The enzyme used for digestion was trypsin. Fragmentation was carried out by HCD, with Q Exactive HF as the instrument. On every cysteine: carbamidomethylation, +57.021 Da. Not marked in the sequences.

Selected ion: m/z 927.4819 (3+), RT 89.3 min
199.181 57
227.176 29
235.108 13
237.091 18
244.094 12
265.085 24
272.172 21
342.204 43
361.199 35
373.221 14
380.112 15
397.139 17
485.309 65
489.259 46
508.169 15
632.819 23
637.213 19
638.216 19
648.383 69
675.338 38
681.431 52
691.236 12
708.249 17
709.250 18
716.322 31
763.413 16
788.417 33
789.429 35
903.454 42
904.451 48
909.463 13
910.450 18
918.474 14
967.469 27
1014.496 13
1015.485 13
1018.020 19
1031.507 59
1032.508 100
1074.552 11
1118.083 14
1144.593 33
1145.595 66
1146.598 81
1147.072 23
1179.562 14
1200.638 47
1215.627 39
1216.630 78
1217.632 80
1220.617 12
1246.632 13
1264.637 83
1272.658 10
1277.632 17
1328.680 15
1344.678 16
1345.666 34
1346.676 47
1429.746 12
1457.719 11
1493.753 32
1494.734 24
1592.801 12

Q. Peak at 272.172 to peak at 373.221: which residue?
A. For a gap of 101.049, the match is threonine (T), with residue mass 101.048.

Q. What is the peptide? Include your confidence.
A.
  LLDFGSLSNLQVTQPTVGM[Oxidation]N[Deamidated]FKTPR | 99%

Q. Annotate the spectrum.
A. 1264.637 [y11] | 1146.598 [y21 2+] | 648.383 [y5] | 199.181 [a2] | 1200.638 [y11-CH4SO] | 342.204 [b3] | 1493.753 [y13] | 227.176 [b2] | 967.469 [y8] | 632.819 [y11 2+] | 272.172 [y2] | 1018.020 [y18 2+] | 910.450 [y7] | 1277.632 [y23 2+] | 763.413 [y6] | 1118.083 [y20 2+] | 373.221 [y3] | 1246.632 [y11-H2O] | 1592.801 [y14] | 1429.746 [y13-CH4SO] | 1074.552 [y19 2+]

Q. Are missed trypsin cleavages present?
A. Missed cleavage count: 1; located after K22.